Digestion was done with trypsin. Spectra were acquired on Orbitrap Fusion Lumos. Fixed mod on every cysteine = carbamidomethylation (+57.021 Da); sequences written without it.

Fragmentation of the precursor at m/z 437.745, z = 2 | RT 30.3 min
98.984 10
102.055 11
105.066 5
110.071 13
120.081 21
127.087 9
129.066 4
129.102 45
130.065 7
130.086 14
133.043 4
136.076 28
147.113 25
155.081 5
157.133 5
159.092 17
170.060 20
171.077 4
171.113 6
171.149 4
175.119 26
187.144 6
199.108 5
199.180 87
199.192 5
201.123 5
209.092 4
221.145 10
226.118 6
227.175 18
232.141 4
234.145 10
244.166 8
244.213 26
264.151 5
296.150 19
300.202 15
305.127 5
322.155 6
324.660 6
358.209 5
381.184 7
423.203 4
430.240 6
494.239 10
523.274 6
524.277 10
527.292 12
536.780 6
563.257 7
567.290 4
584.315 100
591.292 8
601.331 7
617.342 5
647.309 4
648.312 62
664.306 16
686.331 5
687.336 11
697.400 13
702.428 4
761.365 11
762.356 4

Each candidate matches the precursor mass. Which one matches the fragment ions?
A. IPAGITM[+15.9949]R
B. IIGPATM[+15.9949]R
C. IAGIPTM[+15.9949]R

Choose B, IIGPATM[+15.9949]R.

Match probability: 99%
Fragment annotation: 175.119 y1 +R | 322.155 y2 +M[+15.9949] | 423.203 y3 +T | 494.239 y4 +A | 591.292 y5 +P | 296.150 y5++ | 648.312 y6 +G | 324.660 y6++ | 227.175 b2 +II | 305.127 y2-NH3 | 430.240 y4-CH4SO | 527.292 y5-CH4SO | 264.151 y5-CH4SO++ | 584.315 y6-CH4SO | 697.400 y7-CH4SO | 199.180 a2 | 226.118 int GPA